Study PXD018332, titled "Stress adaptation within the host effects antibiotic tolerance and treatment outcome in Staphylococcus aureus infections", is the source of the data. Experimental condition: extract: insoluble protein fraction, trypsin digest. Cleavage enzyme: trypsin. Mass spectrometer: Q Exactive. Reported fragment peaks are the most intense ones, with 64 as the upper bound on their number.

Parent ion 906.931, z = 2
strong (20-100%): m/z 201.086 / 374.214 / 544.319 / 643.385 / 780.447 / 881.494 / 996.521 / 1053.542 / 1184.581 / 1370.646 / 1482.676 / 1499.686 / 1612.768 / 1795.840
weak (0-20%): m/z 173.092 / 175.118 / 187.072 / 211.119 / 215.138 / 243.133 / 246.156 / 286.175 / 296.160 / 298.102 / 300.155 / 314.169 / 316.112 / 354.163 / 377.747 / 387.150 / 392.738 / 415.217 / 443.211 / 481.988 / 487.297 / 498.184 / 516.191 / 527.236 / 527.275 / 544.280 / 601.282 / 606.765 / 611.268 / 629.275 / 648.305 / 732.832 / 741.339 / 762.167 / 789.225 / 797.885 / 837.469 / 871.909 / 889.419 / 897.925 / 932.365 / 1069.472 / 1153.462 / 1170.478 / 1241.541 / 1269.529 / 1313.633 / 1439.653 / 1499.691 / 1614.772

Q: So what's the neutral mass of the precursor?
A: 1811.847 Da, where the mass equals 2 times (m/z − 1.00728).

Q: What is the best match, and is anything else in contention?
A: AEIEGEMGDTHVGLQAR
Posterior probability: 99%

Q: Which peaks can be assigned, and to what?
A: y1 175.118; y2 246.156; y3 374.214; y4 487.297; y5 544.319; y6 643.385; y7 780.447; y8 881.494; y9 996.521; y10 1053.542; y10++ 527.275; y11 1184.581; y12 1313.633; y13 1370.646; y14 1499.691; y15 1612.768; b2 201.086; b3 314.169; b4 443.211; b6 629.275; b9 932.365; b11 1170.478; b12 1269.529; b14 1439.653; y12-H2O++ 648.305; y14-H2O++ 741.339; y15-H2O++ 797.885; b3-H2O 296.160; b6-H2O 611.268; a2 173.092; a3 286.175; a4 415.217; a6 601.282; a12 1241.541; p-H2O++ 897.925; int(EG) 187.072; int(EI-CO) 215.138; int(EI) 243.133; int(EGE-H2O) 298.102; int(IEG) 300.155; int(EGE) 316.112